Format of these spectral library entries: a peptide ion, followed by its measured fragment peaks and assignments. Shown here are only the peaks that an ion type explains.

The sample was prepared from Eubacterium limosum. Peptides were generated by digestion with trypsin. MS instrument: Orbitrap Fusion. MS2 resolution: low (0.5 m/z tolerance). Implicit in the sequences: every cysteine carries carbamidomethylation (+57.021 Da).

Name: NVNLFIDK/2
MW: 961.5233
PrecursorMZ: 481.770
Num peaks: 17
186.16 27 a2
197.13 7 b2-NH3
214.03 24 b2
262.11 5 y2
310.22 6 b3-H2O
375.23 5 y3
424.67 8 y7^2
441.31 7 b4
505.35 3 y4-NH3
522.29 11 y4
588.22 4 b5
635.31 6 y5
636.43 3 y5+i
701.33 5 b6
749.40 100 y6
750.34 44 y6+i
848.40 4 y7
Confidence: 99%

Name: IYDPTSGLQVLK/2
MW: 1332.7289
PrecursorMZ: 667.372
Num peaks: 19
249.12 19 a2
277.03 21 b2
341.13 6 y3-H2O
392.23 37 b3
393.26 3 b3+i
471.90 22 y9^2
487.36 6 y4
489.29 6 b4
529.39 47 y10^2
610.76 8 y11^2
657.52 10 y6
658.49 14 precursor-H2O^2
744.45 5 y7
942.56 100 y9
943.52 37 y9+i
1057.52 86 y10
1058.55 38 y10+i
1187.56 6 b11
1188.49 4 b11+i
Confidence: 99%

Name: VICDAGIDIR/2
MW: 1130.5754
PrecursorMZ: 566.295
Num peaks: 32
185.15 17 a2
213.22 20 b2
288.17 31 y2
373.13 12 b3
374.08 2 b3+i
403.25 25 y3
404.33 5 y3+i
460.26 70 y8^2 or a4
470.32 7 b4-H2O
488.28 7 b4
489.29 3 b4+i
516.48 12 y4
541.40 4 b5-H2O
559.24 14 b5
560.31 6 b5+i
573.35 25 y5
574.24 8 y5+i
616.28 8 b6
617.32 4 b6+i
644.42 16 y6
645.41 5 y6+i
711.37 4 b7-H2O
729.40 19 b7
730.44 8 b7+i
759.44 35 y7
760.50 13 y7+i
844.45 22 b8
845.43 5 b8+i
919.44 100 y8
920.46 46 y8+i
957.59 6 b9
958.62 4 b9+i
Confidence: 99%

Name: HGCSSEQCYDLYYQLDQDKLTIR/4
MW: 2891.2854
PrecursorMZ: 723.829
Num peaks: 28
393.66 9 b7^2
473.78 32 b8^2
494.92 13 y8^2
511.21 5 b5-H2O
529.30 7 b5
555.31 13 b9^2
612.91 16 b10^2
615.56 20 y10^2
650.00 22 y15^3
658.35 20 b6
659.36 6 b6+i
660.41 12 b11-H2O^2
669.47 33 b11^2
697.13 84 y11^2
703.24 27 y16^3
746.06 41 y17^3
751.01 30 b12^2
778.65 84 y12^2
786.46 14 b7
835.21 30 y13^2
892.73 73 y14^2
946.47 11 b8
947.42 5 b8+i
953.09 12 b15^2
974.33 100 y15^2
1010.69 6 b16^2
1054.27 57 y16^2
1118.29 13 y17^2
Confidence: 99%